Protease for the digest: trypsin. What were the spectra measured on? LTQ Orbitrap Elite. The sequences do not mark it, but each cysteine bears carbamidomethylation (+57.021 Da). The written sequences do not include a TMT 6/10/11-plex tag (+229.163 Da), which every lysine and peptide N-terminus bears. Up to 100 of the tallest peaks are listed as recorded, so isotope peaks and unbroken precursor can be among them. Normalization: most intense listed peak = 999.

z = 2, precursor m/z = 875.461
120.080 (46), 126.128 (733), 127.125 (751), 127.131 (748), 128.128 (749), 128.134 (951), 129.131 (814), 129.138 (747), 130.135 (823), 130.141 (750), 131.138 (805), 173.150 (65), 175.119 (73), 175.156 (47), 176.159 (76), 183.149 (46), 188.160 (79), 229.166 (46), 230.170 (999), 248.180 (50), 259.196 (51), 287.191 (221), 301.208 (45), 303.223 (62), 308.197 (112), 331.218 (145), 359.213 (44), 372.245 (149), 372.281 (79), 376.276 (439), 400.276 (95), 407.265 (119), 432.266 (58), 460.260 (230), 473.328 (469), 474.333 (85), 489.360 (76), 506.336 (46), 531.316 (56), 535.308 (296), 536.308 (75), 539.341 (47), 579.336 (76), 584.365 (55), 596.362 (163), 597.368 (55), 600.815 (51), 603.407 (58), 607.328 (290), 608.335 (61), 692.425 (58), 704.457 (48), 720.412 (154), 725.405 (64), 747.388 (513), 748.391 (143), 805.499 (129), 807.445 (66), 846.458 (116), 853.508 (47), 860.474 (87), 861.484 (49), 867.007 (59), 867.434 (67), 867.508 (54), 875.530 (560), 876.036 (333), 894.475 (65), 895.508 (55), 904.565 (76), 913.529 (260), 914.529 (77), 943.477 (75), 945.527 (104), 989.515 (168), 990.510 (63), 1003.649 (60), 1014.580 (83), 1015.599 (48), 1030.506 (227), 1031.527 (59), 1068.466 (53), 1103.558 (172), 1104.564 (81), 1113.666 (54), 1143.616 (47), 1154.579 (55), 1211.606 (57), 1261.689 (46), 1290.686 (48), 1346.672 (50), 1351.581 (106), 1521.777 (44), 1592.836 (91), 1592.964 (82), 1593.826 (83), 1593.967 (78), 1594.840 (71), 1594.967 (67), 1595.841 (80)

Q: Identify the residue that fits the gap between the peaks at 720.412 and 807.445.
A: The match is serine (S): gap 87.033, residue mass 87.032.

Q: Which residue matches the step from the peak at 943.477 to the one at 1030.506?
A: Here the gap is 87.029, a match for serine (S) with its residue mass of 87.032.

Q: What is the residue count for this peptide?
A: Number of residues: 11.

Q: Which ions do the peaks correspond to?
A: F immonium (120.080) | tag reporter (126.128) | tag reporter (127.125) | tag reporter (127.131) | tag reporter (128.128) | tag reporter (128.134) | tag reporter (129.131) | tag reporter (129.138) | tag reporter (130.135) | tag reporter (130.141) | tag reporter (131.138) | cleaved tag (230.170) | a1 (303.223) | b1 (331.218) | y1 (376.276) | a2 (432.266) | b2 (460.260) | y2 (539.341) | a3 (579.336) | y3 (596.362) | y3 iso1 (597.368) | b3 (607.328) | b3 iso1 (608.335) | b4 (720.412) | y4 (725.405) | b5 (807.445) | b6 (894.475) | y6 (943.477) | y7 (1030.506)

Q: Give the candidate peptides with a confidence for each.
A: TEFISSMEGYK
Posterior probability: 99%

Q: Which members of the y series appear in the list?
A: y1, y2, y3, y4, y6 and y7.

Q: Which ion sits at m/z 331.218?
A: You are looking at b1 at m/z 331.218, which corresponds to the first residue (T), charge 1+.